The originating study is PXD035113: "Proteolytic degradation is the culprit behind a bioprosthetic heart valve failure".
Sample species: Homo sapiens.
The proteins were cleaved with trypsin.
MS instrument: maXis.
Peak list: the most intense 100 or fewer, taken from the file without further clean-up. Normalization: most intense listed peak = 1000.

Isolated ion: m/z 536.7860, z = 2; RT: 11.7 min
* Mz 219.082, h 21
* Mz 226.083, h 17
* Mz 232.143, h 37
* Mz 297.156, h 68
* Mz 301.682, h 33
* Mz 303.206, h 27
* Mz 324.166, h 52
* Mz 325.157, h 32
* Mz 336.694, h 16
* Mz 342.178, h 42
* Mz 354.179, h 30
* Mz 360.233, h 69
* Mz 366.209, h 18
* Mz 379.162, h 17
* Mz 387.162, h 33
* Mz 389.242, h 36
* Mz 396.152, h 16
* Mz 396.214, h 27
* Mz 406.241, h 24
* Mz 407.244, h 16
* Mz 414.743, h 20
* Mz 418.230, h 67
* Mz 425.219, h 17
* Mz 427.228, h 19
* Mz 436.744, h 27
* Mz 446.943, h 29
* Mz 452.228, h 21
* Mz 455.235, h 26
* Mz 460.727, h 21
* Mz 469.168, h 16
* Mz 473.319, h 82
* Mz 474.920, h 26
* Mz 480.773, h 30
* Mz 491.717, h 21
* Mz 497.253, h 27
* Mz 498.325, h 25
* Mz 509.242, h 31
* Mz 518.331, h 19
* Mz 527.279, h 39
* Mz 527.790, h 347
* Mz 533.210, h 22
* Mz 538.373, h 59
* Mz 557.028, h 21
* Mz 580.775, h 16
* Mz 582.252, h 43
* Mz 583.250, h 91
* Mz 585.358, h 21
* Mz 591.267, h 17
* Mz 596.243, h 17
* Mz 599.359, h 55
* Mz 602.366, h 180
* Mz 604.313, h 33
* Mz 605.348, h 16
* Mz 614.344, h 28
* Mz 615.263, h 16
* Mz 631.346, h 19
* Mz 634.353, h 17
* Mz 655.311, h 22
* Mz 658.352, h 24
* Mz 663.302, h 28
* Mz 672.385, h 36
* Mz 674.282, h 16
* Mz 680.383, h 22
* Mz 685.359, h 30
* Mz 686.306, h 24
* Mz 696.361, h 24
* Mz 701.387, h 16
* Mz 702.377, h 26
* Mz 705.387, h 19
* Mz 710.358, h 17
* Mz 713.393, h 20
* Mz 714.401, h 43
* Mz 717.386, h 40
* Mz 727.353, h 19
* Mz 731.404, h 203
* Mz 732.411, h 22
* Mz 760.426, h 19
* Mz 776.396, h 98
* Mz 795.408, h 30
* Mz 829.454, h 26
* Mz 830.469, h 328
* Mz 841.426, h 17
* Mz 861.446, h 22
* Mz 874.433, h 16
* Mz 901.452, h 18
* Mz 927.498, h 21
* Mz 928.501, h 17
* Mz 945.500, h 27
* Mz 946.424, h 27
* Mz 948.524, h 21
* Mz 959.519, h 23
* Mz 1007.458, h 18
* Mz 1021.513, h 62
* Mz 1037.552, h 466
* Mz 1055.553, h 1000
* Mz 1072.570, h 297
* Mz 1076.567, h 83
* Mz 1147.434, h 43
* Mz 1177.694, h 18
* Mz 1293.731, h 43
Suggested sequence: QNVEELKGR - 90%
Modified residues: none | Chemical formula: C44H77N15O16 | Monoisotopic mass: 1071.5673 Da | Explained intensity: 33% | Residues whose order the peaks leave open: Q1-N2, G8-R9
Fragment assignments: 232.143 y2 +GR, 360.233 y3 +K, 473.319 y4 +L, 602.366 y5 +E, 301.682 y5 2+, 731.404 y6 +E, 366.209 y6 2+, 830.469 y7 +V, 342.178 b3 +QNV, 841.426 b7, 713.393 y6-H2O, 927.498 y8-NH3, 226.083 b2-NH3, 324.166 b3-H2O, 325.157 b3-NH3, 582.252 b5-H2O, 527.790 precursor-H2O 2+, 1072.570 precursor, 732.411 y6 isotope, 928.501 y8-NH3 isotope